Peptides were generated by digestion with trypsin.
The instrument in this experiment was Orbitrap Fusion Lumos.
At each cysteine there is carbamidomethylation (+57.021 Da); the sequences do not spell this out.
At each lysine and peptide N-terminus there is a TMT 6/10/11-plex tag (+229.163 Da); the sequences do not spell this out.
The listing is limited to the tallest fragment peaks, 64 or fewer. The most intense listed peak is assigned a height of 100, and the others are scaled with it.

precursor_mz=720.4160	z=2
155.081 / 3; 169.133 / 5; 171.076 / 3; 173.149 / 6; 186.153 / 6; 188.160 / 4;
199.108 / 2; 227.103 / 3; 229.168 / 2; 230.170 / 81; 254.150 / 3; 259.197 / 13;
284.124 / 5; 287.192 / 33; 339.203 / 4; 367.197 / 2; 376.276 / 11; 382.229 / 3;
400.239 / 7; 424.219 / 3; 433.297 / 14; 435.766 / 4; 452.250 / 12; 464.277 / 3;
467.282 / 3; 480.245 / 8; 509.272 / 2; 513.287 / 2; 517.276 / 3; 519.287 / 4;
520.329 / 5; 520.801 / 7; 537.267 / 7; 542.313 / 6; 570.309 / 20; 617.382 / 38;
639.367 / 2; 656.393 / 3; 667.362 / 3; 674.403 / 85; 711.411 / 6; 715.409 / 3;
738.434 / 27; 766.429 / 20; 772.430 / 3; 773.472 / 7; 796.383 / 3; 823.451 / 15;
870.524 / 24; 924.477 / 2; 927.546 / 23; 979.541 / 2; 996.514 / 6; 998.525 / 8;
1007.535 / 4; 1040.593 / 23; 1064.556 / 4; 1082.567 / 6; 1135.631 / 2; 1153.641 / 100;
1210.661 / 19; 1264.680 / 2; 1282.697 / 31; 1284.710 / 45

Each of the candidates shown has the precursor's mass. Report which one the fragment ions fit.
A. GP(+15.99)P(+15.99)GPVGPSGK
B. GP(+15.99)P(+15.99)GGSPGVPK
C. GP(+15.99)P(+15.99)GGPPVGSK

(A)
How many b and y ions does each candidate match? 22 for A, 13 for B and 14 for C.

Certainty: 0.90
Ion assignments: 155.081 [internal GP] | 171.076 [internal P(+15.99)G] | 199.108 [internal P(+15.99)P(+15.99)-CO] | 227.103 [internal P(+15.99)P(+15.99)] | 230.170 [cleaved tag] | 254.150 [internal GPV] | 259.197 [a1] | 284.124 [internal P(+15.99)P(+15.99)G] | 287.192 [b1] | 367.197 [internal P(+15.99)GPV] | 376.276 [y1] | 382.229 [b2-H2O] | 400.239 [b2] | 424.219 [internal P(+15.99)GPVG] | 433.297 [y2] | 435.766 [y7^2] | 464.277 [y8^2] | 480.245 [internal P(+15.99)P(+15.99)GPV] | 513.287 [b3] | 520.329 [y3] | 520.801 [y9^2] | 537.267 [internal P(+15.99)P(+15.99)GPVG] | 542.313 [a4] | 570.309 [b4] | 617.382 [y4] | 639.367 [a5] | 656.393 [y5-H2O] | 667.362 [b5] | 674.403 [y5] | 711.411 [p-H2O^2] | 738.434 [a6] | 766.429 [b6] | 773.472 [y6] | 823.451 [b7] | 870.524 [y7] | 927.546 [y8] | 979.541 [a9] | 1007.535 [b9] | 1040.593 [y9] | 1064.556 [b10] | 1135.631 [y10-H2O] | 1153.641 [y10]